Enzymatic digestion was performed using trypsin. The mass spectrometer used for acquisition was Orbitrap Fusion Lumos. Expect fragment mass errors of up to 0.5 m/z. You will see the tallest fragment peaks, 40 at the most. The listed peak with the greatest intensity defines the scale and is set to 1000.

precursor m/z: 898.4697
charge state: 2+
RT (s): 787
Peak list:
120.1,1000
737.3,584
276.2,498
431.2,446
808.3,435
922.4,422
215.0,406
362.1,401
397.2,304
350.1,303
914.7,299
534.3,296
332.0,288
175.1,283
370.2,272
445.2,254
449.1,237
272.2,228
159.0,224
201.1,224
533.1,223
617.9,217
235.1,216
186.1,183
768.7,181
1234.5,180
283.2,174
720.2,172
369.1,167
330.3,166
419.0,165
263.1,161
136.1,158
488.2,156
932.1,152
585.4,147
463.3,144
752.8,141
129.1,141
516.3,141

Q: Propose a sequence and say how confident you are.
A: VDFSLAGALNAGFKETR
Confidence in the match: 0.99

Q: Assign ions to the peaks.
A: y1 +R at 175.1; y2 +T at 276.2; y4 +KE at 533.1; y6 +GF at 737.3; y7 +A at 808.3; y8 +N at 922.4; y12 at 1234.5; y12^2+ at 617.9; b2 +VD at 215.0; b3 +F at 362.1; b4 +S at 449.1; y4-NH3 at 516.3; y6-NH3 at 720.2; b4-H2O at 431.2; a5 at 534.3; F immonium at 120.1

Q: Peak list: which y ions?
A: y1, y2, y4, y6, y7, y8 and y12.